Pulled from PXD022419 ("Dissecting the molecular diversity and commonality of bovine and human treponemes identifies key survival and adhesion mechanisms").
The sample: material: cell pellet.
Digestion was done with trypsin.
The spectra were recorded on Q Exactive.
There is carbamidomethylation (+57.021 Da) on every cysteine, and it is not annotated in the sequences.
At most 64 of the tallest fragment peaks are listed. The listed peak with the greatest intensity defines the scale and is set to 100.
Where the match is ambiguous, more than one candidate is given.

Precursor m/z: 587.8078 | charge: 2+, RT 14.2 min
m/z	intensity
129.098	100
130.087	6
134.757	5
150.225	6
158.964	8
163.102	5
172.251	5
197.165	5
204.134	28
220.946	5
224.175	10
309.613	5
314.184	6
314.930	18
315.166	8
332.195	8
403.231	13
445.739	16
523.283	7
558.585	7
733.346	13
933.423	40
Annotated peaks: 130.09 (y1-NH3); 204.13 (y2); 224.18 (b2-H2O); 314.18 (y3-H2O); 315.17 (y3-NH3); 332.20 (y3); 403.23 (y4); 733.35 (y7); 933.42 (y9)
Likeliest peptide: KLAEESNAQGK
Est. probability: 99%
PTMs: none
Molecular formula: C48H83N15O19
Calculated mass: 1173.5990 Da
Precursor mass error: +1.8 ppm
Share of listed intensity explained: 41%
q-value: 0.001
Observed mass: 1173.601 Da
Order not fixed by the main ion series: K1-L2, A3-E4, E5-N7, G10-K11